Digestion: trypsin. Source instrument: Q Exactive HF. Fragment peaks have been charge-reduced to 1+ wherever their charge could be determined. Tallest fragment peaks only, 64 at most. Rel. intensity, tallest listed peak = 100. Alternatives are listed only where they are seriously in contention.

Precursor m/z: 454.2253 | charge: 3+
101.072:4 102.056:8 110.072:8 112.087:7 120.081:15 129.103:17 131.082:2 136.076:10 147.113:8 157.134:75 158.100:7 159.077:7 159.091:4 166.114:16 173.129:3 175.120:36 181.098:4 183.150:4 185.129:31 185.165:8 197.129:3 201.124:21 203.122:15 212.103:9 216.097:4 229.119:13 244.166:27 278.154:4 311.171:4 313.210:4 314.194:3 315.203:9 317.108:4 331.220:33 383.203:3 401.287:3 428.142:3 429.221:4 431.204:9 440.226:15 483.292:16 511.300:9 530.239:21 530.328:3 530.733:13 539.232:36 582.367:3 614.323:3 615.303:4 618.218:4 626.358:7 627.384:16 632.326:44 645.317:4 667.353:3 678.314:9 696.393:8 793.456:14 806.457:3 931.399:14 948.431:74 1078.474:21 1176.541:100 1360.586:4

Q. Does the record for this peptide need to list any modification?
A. No, nothing to report.

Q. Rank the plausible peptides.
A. ALVESGGDWDRR
Confidence: firm

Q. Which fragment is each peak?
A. {"immonium E": 102.056, "immonium R-NH3": 112.087, "a2+": 157.134, "immonium W": 159.091, "y2++": 166.114, "y1+": 175.120, "b2+": 185.129, "int. VE-CO": 201.124, "int. VE": 229.119, "y2-H2O+": 313.210, "y2-NH3+": 314.194, "int. SGGD": 317.108, "y2+": 331.220, "y3-NH3+": 429.221, "y7++": 431.204, "y9-H2O++": 530.239, "y4-NH3+": 615.303, "y4+": 632.326, "y11++": 645.317, "y8-NH3+": 931.399, "y8+": 948.431, "y10+": 1176.541}

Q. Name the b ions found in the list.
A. b2.

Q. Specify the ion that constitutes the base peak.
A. m/z 1176.541 is y10+: the last 10 residues (VESGGDWDRR), charge 1+.

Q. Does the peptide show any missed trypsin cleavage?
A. Cleavage was missed after R11, for a total of 1.